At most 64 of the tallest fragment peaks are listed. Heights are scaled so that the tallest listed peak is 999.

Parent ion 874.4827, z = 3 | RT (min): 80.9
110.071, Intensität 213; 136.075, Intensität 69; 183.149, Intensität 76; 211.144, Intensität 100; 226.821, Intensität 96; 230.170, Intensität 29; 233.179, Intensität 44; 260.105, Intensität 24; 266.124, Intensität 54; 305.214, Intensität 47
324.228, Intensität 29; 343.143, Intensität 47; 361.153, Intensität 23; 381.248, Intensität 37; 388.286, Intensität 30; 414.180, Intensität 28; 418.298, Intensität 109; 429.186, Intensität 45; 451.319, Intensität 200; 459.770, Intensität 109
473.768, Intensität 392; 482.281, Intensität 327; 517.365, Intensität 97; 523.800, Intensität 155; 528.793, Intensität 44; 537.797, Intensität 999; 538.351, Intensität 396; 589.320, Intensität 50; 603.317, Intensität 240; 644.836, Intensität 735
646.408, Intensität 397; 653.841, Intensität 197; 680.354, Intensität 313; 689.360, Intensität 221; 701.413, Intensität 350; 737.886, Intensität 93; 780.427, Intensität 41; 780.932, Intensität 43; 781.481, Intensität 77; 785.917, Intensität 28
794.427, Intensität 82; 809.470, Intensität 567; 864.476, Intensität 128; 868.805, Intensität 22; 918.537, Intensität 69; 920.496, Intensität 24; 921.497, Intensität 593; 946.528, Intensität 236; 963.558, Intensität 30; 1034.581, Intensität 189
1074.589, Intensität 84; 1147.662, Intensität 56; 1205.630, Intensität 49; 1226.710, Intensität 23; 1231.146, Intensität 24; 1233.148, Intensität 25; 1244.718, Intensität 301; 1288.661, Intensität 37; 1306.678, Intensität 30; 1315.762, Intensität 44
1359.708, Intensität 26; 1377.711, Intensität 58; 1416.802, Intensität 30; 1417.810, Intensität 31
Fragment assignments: y1 (451.319); y2 (538.351); y3 (701.413); y4 (864.476); y5 (921.497); y6 (1034.581); y7 (1147.662); y8 (1244.718); y9 (1315.762); y10 (1416.802); b1 (418.298); b2 (517.365); b3 (646.408); b4 (809.470); b5 (946.528); b5(2+) (473.768); b6 (1074.589); b6(2+) (537.797); b7 (1205.630); b7(2+) (603.317); b8 (1306.678); b8(2+) (653.841); b9 (1377.711); b9(2+) (689.360); b10(2+) (737.886); b11(2+) (794.427); y8-H2O (1226.710); b6-H2O(2+) (528.793); b8-H2O (1288.661); b8-H2O(2+) (644.836); b9-H2O (1359.708); b9-H2O(2+) (680.354); b11-NH3(2+) (785.917); a4 (781.481); a5 (918.537); prec-NH3(3+) (868.805); internal PL-CO (183.149); internal PL (211.144); internal QM (260.105); internal HQ (266.124); internal PLI (324.228); internal QMT-H2O (343.143); internal QMT (361.153); internal PLIG (381.248); internal YHQ (429.186); imm H (110.071); imm Y (136.075); whole tag (305.214); y10+i (1417.810)
Possible peptides:
1. [TMTpro]-LVEYHQMTAPLIGYYSK[TMTpro] | firm, 99%
Precursor error: +1.6 ppm
Share of listed intensity explained: 89%
Bond coverage: 16 of 16
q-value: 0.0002
Measured neutral mass: 2620.426 Da

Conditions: The peptides result from digestion with trypsin. The data come from Orbitrap Fusion Lumos.